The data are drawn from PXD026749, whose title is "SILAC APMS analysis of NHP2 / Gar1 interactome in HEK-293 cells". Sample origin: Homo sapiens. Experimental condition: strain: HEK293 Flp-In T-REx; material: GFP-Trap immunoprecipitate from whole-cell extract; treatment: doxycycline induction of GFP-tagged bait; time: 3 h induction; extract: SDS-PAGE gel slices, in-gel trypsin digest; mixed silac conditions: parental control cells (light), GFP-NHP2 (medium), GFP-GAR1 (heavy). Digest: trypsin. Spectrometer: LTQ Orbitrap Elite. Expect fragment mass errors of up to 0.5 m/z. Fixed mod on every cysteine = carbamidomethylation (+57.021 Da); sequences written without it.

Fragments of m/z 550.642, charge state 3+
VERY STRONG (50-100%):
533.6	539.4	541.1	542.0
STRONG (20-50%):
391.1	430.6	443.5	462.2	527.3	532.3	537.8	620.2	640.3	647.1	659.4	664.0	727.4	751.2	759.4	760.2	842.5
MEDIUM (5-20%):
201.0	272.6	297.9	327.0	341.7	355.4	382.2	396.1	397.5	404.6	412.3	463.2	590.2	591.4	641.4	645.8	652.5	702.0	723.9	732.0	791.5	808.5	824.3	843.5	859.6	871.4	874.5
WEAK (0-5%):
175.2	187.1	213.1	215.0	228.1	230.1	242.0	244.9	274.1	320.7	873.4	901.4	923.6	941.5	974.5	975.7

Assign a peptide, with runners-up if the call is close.
K[+4.0251]K[+4.0251]DEISVDSLDFNK[+4.0251]
P(correct): 99%

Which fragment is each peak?
320.7 = y5²⁺ | 396.1 = b7-H2O²⁺ | 404.6 = b7²⁺ | 412.3 = y3 | 462.2 = b8²⁺ | 527.3 = y4 | 620.2 = b11²⁺ | 640.3 = y5 | 727.4 = y6 | 759.4 = y13²⁺ | 791.5 = b7-NH3 | 808.5 = b7 | 842.5 = y7 | 843.5 = y7+i | 923.6 = b8 | 941.5 = y8

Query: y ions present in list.
y3, y4, y5, y6, y7, y8 and y13.

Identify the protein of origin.
Serine/threonine-protein phosphatase 2A 55 kDa regulatory subunit B alpha isoform (PPP2R2A, P63151), residues 404 to 417.

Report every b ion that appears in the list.
b7, b8 and b11.

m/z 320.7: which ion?
The peak at m/z 320.7 is the ion y5²⁺, which here means the last 5 residues (LDFNK), charge 2+.